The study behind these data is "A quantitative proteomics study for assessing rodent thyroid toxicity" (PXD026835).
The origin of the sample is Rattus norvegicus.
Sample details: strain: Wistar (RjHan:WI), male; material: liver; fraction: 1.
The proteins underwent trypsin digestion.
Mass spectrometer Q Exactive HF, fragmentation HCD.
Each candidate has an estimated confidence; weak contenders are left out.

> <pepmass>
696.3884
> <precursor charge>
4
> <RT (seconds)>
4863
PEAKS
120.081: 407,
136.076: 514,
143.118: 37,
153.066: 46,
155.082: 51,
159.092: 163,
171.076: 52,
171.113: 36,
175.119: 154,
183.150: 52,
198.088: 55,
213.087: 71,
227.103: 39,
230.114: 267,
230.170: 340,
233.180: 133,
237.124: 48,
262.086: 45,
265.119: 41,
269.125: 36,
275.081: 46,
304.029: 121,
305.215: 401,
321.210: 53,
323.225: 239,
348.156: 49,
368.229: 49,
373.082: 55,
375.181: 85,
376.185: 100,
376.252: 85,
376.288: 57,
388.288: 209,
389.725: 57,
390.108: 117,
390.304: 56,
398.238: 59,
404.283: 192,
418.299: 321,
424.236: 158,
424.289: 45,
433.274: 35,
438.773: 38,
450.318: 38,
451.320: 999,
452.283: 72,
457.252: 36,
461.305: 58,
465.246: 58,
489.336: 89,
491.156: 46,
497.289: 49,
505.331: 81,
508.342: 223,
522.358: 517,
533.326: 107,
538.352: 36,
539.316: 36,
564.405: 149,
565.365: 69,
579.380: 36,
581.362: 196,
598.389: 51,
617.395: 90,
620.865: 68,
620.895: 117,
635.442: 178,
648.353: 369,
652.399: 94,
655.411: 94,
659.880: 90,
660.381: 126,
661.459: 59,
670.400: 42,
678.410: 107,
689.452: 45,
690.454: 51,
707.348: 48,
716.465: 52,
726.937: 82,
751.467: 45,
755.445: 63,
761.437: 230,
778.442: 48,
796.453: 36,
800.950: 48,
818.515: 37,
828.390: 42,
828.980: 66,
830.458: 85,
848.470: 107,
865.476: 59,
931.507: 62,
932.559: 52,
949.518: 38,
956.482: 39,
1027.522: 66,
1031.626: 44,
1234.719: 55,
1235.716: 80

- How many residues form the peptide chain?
  A total of 19 residues.

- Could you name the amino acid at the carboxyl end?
  Arginine (R).

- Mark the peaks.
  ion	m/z
imm(Y)	136.076
imm(F)	120.081
cleaved tag	305.215
b1	418.299
b2	581.362
y1	175.119
y8(2+)	620.895
y9(2+)	678.410
y10(2+)	726.937
y12(2+)	828.980
b6	1027.522
y11(2+)	755.445
internal GNLL	398.238
a1	390.304
b4-H2O	778.442
b5	956.482
b4	796.453

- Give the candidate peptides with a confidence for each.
  [+304.2071]-LYNTC[+57.0215]AVFGPDGNLLVK[+304.2071]HR (secure, 99%)